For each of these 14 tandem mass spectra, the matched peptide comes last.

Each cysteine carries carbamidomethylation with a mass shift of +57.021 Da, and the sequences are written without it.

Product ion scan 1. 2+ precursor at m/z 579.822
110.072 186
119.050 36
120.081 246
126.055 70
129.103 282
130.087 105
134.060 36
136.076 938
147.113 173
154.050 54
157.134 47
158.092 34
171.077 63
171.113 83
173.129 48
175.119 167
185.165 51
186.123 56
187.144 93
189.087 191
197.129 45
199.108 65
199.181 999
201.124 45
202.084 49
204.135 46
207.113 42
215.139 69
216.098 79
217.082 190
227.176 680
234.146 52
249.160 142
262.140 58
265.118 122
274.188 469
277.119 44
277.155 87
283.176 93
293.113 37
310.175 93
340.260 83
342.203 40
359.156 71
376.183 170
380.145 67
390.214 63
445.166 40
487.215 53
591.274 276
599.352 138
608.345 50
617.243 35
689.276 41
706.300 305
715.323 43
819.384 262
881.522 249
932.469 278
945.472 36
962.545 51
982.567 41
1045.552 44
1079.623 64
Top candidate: LLLLDSQNDK (confidence 99%)
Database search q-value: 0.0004
Identified fragments: y1-H2O = 129.10; y1-NH3 = 130.09; y1 = 147.11; a2 = 199.18; internal-SQ = 216.10; b2 = 227.18; y2 = 262.14; b3 = 340.26; internal-LLD = 342.20; y3-NH3 = 359.16; y3 = 376.18; internal-DSQN = 445.17; y4-NH3 = 487.22; y5 = 591.27; y6-NH3 = 689.28; y6 = 706.30; y7 = 819.38; y8 = 932.47; y9 = 1045.55

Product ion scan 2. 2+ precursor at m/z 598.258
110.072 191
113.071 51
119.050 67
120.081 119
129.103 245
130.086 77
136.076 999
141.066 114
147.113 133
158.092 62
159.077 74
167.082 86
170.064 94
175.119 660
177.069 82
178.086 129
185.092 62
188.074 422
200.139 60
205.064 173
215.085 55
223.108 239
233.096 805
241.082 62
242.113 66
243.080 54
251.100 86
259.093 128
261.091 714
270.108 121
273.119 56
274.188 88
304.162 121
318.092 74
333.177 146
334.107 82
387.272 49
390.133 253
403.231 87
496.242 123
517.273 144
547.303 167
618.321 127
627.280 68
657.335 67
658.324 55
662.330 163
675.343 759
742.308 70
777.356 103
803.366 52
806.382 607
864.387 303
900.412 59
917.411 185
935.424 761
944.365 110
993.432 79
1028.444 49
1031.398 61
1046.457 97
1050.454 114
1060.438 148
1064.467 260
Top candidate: MEEMGTNVER (confidence 99%)
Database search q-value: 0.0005
Identified fragments: internal-GT-H2O = 141.07; y1-NH3 = 158.09; internal-GT = 159.08; y1 = 175.12; a2 = 233.10; internal-EE-H2O = 241.08; b2-H2O = 243.08; internal-EE = 259.09; b2 = 261.09; internal-GTN = 273.12; y2 = 304.16; b3 = 390.13; y3 = 403.23; y4 = 517.27; y5 = 618.32; y6-H2O = 657.34; y6 = 675.34; y7 = 806.38; y8-H2O = 917.41; y8 = 935.42; y9-H2O = 1046.46; y9 = 1064.47

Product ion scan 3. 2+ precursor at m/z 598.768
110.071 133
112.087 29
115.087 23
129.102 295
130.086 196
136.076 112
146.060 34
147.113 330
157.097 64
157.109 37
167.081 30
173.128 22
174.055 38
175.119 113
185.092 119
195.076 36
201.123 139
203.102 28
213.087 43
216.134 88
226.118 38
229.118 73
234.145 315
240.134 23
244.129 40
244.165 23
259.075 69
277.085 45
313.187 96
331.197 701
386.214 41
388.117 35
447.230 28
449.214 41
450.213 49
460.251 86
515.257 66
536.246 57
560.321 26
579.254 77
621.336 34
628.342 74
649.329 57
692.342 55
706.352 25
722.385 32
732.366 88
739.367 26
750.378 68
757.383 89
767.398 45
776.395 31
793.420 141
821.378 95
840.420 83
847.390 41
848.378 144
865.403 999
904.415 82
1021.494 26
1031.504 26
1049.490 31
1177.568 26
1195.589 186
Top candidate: VEM(+15.99)ELEQM(+15.99)R (confidence 90%)
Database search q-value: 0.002
Identified fragments: imm. R-NH3 = 112.09; y1-H2O = 157.11; y1 = 175.12; a2 = 201.12; b2 = 229.12; y3-CH4SO = 386.21; y3 = 450.21; y4-CH4SO = 515.26; y4 = 579.25; y5-CH4SO = 628.34; y5 = 692.34; y6-CH4SO = 757.38; y6 = 821.38; y7-CH4SO = 904.42

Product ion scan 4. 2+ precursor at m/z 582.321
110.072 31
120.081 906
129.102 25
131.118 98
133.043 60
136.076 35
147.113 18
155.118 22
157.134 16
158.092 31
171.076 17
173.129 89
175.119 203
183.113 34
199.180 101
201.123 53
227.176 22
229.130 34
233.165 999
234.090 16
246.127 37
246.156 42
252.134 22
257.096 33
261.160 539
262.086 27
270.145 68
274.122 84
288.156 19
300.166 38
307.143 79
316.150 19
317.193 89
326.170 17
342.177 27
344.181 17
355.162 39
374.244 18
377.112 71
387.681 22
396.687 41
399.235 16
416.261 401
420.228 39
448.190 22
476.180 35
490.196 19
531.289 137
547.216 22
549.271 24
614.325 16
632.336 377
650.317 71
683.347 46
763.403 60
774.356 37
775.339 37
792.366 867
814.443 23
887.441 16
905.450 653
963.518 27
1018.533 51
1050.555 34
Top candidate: ISSIITEICK (confidence 90%)
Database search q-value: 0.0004
Identified fragments: y1-H2O = 129.10; imm. C(cam) = 133.04; y1 = 147.11; a2 = 173.13; b2-H2O = 183.11; b2 = 201.12; b3-H2O = 270.15; b3 = 288.16; y2 = 307.14; y3 = 420.23; y4 = 549.27; y5 = 650.32; y6 = 763.40; y8 = 963.52; y9 = 1050.56

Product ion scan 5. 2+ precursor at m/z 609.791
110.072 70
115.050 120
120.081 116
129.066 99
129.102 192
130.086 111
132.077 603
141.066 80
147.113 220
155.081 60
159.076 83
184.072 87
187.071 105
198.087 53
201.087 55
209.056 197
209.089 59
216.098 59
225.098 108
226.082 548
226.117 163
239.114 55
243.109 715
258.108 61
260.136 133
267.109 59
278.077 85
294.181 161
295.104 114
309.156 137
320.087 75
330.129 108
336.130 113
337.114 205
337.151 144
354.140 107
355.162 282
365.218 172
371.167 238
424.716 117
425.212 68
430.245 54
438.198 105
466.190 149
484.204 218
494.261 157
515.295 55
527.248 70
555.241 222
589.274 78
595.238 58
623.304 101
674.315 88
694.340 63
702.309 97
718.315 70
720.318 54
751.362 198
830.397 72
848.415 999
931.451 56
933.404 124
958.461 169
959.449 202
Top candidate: NQQPGAEEAFK (confidence 99%)
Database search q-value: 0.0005
Identified fragments: imm. F = 120.08; internal-GA = 129.07; y1-H2O = 129.10; y1-NH3 = 130.09; y1 = 147.11; internal-PG = 155.08; internal-AE = 201.09; b2-H2O = 225.10; b2-NH3 = 226.08; internal-QP = 226.12; b2 = 243.11; internal-GAE = 258.11; y2 = 294.18; internal-AEE = 330.13; b3-NH3 = 354.14; internal-PGAE = 355.16; y3 = 365.22; b3 = 371.17; y8^2+ = 424.72; internal-PGAEE = 484.20; y4 = 494.26; internal-PGAEEA = 555.24; y5 = 623.30; y6 = 694.34; y7 = 751.36; y8-H2O = 830.40; y8 = 848.42; y9-H2O = 958.46; y9-NH3 = 959.45

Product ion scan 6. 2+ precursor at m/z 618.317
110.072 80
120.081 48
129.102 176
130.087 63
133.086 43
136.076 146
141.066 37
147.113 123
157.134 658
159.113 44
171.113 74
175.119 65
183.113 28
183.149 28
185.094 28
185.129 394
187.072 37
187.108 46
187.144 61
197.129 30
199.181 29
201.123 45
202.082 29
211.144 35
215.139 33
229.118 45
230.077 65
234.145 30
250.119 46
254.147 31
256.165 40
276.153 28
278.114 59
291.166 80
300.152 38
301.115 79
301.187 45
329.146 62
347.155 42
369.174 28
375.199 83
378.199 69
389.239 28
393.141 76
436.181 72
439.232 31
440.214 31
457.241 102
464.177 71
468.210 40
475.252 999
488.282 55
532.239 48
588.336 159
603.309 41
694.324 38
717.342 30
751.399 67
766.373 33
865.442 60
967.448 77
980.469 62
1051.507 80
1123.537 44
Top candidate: ALADNYIPSGSK (confidence 99%)
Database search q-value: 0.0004
Identified fragments: y1-H2O = 129.10; y1-NH3 = 130.09; imm. Y = 136.08; y1 = 147.11; a2 = 157.13; internal-IP-CO = 183.15; internal-PS = 185.09; b2 = 185.13; internal-AD = 187.07; internal-DN-CO = 202.08; internal-IP = 211.14; internal-DN = 230.08; y2 = 234.15; internal-NY-CO = 250.12; b3 = 256.17; internal-NY = 278.11; y3 = 291.17; internal-ADN = 301.12; internal-PSGS = 329.15; y4 = 378.20; internal-DNY = 393.14; y5-H2O = 457.24; internal-ADNY = 464.18; b5-NH3 = 468.21; y5 = 475.25; y6 = 588.34; y7 = 751.40; y8 = 865.44; y9 = 980.47; y10 = 1051.51

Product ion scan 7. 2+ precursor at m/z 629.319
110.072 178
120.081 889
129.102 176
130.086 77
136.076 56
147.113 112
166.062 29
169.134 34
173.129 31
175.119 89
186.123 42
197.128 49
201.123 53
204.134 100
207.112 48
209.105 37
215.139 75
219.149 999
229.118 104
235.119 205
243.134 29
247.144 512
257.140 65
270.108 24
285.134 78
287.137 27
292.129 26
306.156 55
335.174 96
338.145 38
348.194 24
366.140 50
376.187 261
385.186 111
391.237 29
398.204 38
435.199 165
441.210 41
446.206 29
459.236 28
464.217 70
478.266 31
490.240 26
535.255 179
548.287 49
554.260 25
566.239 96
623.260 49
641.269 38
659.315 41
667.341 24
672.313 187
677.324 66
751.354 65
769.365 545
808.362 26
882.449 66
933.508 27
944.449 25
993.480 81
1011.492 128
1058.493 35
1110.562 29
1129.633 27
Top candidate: FVELPHAEMGK (confidence 99%)
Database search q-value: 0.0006
Identified fragments: imm. H = 110.07; imm. F = 120.08; y1-H2O = 129.10; y1-NH3 = 130.09; y1 = 147.11; y2-H2O = 186.12; internal-VE-CO = 201.12; y2 = 204.13; internal-HA = 209.11; internal-EL-CO = 215.14; a2 = 219.15; internal-VE = 229.12; internal-PH = 235.12; internal-EL = 243.13; b2 = 247.14; internal-PHA = 306.16; y3 = 335.17; internal-HAE = 338.15; a3 = 348.19; b3 = 376.19; y7^2+ = 385.19; internal-PHAE = 435.20; y4-H2O = 446.21; y4 = 464.22; y5 = 535.26; internal-PHAEM = 566.24; internal-PHAEMG = 623.26; y6 = 672.31; y7-H2O = 751.35; y7 = 769.37; y8 = 882.45; y9-H2O = 993.48; y9 = 1011.49; y10 = 1110.56

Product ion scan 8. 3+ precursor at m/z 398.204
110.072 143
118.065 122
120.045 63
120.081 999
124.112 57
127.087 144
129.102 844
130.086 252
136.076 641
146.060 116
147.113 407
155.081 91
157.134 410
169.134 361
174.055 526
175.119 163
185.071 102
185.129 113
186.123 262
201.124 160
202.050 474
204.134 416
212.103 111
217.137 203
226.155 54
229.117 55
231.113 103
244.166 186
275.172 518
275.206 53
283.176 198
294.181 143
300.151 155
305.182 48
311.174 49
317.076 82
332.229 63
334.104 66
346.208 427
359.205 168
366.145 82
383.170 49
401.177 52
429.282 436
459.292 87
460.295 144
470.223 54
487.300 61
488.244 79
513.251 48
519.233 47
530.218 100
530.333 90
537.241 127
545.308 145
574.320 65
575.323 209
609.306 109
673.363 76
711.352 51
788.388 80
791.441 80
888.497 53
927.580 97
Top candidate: ERDEANALFK (confidence 98%)
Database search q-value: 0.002
Identified fragments: imm. F = 120.08; y1-H2O = 129.10; y1-NH3 = 130.09; y1 = 147.11; y3^2+ = 204.13; y2 = 294.18; b3-H2O = 383.17; b3 = 401.18; b4 = 530.22; y5-NH3 = 575.32

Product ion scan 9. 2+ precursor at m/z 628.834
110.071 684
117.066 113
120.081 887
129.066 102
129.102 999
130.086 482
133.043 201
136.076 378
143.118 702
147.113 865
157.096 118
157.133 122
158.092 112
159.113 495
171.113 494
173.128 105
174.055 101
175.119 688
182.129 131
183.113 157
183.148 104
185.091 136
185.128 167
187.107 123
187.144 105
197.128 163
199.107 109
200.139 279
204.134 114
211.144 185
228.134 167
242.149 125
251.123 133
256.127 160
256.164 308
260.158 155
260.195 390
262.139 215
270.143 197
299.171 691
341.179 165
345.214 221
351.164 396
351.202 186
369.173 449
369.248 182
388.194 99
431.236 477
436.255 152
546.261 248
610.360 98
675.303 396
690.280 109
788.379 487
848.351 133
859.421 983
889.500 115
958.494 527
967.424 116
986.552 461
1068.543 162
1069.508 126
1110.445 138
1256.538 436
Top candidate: GIQVALEDQQR (confidence 99%)
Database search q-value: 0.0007
Identified fragments: a2 = 143.12; y1-NH3 = 158.09; b2 = 171.11; y1 = 175.12; b3 = 299.17; y3 = 431.24; y4 = 546.26; y5 = 675.30; y7 = 859.42; y8 = 958.49; y9-H2O = 1068.54

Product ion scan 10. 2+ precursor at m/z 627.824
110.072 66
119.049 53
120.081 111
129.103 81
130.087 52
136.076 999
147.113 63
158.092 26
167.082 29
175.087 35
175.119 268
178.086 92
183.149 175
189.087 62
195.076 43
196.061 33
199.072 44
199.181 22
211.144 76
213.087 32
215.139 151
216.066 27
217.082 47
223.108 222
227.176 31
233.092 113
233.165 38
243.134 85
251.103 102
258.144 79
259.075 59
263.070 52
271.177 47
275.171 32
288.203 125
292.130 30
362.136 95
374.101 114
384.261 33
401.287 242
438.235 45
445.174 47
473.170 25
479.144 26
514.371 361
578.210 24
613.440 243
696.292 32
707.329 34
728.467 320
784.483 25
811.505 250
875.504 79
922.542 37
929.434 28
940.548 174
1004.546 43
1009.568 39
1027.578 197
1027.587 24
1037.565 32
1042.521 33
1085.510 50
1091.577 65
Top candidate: YSEM(+15.99)DVILLR (confidence 99%)
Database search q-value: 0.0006
Identified fragments: imm. Y = 136.08; y1-NH3 = 158.09; y1 = 175.12; internal-SE-CO = 189.09; internal-SE-H2O = 199.07; internal-IL-CO = 199.18; internal-SE = 217.08; a2 = 223.11; internal-IL = 227.18; b2-H2O = 233.09; b2 = 251.10; internal-M(+15.99)D = 263.07; y2-NH3 = 271.18; y2 = 288.20; b3-H2O = 362.14; y3-NH3 = 384.26; y3 = 401.29; internal-SEM(+15.99)D = 479.14; y4 = 514.37; b5-CH4SO = 578.21; y5 = 613.44; y6 = 728.47; y7-CH4SO = 811.51; y7 = 875.50; y8-CH4SO = 940.55; y8 = 1004.55; y9-CH4SO = 1027.58; y9 = 1091.58

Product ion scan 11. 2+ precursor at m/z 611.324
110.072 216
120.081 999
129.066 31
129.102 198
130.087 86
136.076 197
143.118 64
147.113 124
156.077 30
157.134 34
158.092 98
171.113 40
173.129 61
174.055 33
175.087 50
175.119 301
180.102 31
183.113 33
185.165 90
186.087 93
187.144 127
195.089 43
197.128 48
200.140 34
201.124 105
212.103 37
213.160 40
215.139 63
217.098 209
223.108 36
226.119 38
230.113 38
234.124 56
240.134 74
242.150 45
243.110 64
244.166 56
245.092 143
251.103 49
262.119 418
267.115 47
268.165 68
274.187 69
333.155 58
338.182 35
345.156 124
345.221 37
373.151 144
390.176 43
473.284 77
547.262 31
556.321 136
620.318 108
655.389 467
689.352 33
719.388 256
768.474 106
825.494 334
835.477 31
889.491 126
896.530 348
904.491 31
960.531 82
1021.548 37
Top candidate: FNAGIVM(+15.99)QAVR (confidence 99%)
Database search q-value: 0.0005
Identified fragments: imm. F = 120.08; internal-AG = 129.07; internal-GI-CO = 143.12; y1-NH3 = 158.09; internal-GI = 171.11; y1 = 175.12; internal-IV-CO = 185.17; internal-NA = 186.09; internal-IV = 213.16; a2 = 234.12; internal-AGI = 242.15; internal-NAG = 243.11; b2-NH3 = 245.09; b2 = 262.12; y2 = 274.19; b3 = 333.16; y3 = 345.22; b4-NH3 = 373.15; b4 = 390.18; y4 = 473.28; y5-CH4SO = 556.32; y5 = 620.32; y6-CH4SO = 655.39; y6 = 719.39; y7-CH4SO = 768.47; y8-CH4SO = 825.49; y8 = 889.49; y9-CH4SO = 896.53; y9 = 960.53

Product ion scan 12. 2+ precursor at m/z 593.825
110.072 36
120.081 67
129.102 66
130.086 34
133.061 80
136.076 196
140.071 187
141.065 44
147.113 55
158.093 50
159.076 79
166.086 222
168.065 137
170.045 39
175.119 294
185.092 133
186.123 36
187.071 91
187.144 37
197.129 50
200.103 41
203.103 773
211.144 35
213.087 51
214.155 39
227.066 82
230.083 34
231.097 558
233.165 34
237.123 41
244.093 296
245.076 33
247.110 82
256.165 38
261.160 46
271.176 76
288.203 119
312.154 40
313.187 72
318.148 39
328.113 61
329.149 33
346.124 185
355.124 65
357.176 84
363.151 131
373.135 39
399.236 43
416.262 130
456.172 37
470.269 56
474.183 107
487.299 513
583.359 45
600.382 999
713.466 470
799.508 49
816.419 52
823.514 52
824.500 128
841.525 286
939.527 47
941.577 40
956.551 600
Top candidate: TEDQILAQLR (confidence 99%)
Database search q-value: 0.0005
Identified fragments: y1-NH3 = 158.09; y1 = 175.12; internal-AQ = 200.10; a2 = 203.10; b2-H2O = 213.09; internal-ED-H2O = 227.07; b2 = 231.10; internal-DQ = 244.09; internal-ED = 245.08; y2-NH3 = 271.18; y2 = 288.20; internal-LAQ = 313.19; b3-H2O = 328.11; b3 = 346.12; internal-EDQ-H2O = 355.12; internal-DQI = 357.18; internal-EDQ = 373.14; y3-NH3 = 399.24; y3 = 416.26; b4-H2O = 456.17; y4-NH3 = 470.27; b4 = 474.18; y4 = 487.30; y5-NH3 = 583.36; y5 = 600.38; y6 = 713.47; y7-NH3 = 824.50; y7 = 841.53; y8-NH3 = 939.53; y8 = 956.55

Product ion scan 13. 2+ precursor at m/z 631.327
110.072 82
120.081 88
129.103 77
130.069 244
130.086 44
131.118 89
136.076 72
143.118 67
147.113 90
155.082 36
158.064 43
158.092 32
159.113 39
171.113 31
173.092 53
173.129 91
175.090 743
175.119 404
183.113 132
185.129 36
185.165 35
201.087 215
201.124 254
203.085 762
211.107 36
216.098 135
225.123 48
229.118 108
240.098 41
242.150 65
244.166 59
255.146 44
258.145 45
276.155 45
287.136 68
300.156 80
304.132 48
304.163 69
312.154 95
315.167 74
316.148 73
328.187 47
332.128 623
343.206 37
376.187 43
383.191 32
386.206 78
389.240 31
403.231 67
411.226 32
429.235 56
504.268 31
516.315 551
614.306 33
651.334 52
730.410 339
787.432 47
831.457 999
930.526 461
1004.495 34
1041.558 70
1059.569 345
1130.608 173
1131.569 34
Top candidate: MAEVTVDLVER (confidence 99%)
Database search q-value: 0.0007
Identified fragments: y1-NH3 = 158.09; internal-AE-CO = 173.09; internal-VT-CO = 173.13; a2 = 175.09; y1 = 175.12; internal-VT-H2O = 183.11; internal-AE = 201.09; internal-VT = 201.12; b2 = 203.09; internal-EV-H2O = 211.11; internal-EV = 229.12; y2-NH3 = 287.14; internal-AEV = 300.16; a3 = 304.13; y2 = 304.16; internal-TVD = 316.15; internal-VDL = 328.19; b3 = 332.13; y3-NH3 = 386.21; y3 = 403.23; internal-EVTV = 429.24; y4 = 516.32; y6 = 730.41; y7 = 831.46; y8 = 930.53; y9-H2O = 1041.56; y9 = 1059.57; y10 = 1130.61

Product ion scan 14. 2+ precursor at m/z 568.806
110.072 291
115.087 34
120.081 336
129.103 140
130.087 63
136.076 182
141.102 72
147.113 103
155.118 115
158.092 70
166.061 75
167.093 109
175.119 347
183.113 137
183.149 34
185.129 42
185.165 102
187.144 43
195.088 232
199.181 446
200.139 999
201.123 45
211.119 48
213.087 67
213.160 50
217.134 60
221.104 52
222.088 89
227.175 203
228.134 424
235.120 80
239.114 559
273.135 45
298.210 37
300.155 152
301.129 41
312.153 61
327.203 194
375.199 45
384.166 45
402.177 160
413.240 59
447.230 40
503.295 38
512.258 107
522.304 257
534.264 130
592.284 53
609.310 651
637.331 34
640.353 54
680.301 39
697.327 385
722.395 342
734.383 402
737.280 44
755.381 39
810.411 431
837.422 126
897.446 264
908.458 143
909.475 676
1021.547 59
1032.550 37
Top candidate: NIVIYSNTGR (confidence 99%)
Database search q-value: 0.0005
Identified fragments: imm. Y = 136.08; y1-NH3 = 158.09; y1 = 175.12; a2 = 200.14; b2 = 228.13; b3 = 327.20; y4 = 447.23; y5 = 534.26; y6-NH3 = 680.30; y6 = 697.33; y7 = 810.41; y8 = 909.48

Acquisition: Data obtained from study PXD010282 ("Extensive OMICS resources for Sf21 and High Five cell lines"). The study covers Spodoptera frugiperda and Trichoplusia ni. Enzymatic digestion was performed using trypsin. Peaks come from MaxQuant's processed lists, in which most multiply charged fragments are given as 1+.